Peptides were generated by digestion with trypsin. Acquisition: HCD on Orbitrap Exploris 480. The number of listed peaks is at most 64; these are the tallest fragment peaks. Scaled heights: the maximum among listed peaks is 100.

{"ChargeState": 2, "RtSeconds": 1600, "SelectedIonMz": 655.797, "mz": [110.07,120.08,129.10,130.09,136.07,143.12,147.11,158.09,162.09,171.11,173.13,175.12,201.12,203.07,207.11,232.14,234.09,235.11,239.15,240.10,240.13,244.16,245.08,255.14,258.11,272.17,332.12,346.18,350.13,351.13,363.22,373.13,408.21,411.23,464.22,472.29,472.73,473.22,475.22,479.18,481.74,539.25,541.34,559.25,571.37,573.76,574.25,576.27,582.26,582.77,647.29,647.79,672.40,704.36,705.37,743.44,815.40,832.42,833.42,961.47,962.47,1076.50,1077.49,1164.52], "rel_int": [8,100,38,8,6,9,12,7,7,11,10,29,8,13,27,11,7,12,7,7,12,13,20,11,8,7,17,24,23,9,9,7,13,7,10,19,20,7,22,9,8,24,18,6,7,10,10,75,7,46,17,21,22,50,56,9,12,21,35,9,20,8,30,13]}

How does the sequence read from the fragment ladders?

A neutral mass of 1309.579 Da follows from the precursor at m/z 655.797 with charge 2+.

y ladder, read from the C-terminal end, beginning with water plus a proton (19.018):
y1 175.12: +156.10 = R
y2 232.14: +57.02 = G
y3 346.18: +114.04 = N
y4 475.22: +129.04 = E
y5 576.27: +101.05 = T
y6 704.36: +128.09 = K
y7 832.42: +128.06 = Q
y8 961.47: +129.05 = E
y9 1076.50: +115.03 = D
The whole peptide (MH+) lies 234.09 above the last y ion, matching maybe A + Y, or F + S, or M(+15.99) + S; order not shown

b ions, from the N-terminus, starting at a proton (1.007):
b2 235.11: +234.10 = maybe A + Y, or F + S, or H + P; order not shown
b3 350.13: +115.02 = D
b4 479.18: +129.05 = E

Putting the steps together: [gap 234.10]DEQKTENGR. This is not a full sequence.

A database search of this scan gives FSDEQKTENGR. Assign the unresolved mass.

The gap of 234.10 is FS, calculated 234.100.
Calculated mass 1309.590 Da; observed 1309.579 Da.

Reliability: high
What each peak is: Imm-F 120.08, y5 576.27, y6 704.36, y1 175.12, a2 207.11, y3 346.18, b3 350.13, y4 475.22, y7 832.42, DE internal 245.08, y7-NH3²⁺ 408.21, SD internal 203.07, b2 235.11, y7-NH3 815.40, y2 232.14, y8 961.47, b4 479.18, y9 1076.50, y10²⁺ 582.26, y1-NH3 158.09, DEQ internal 373.13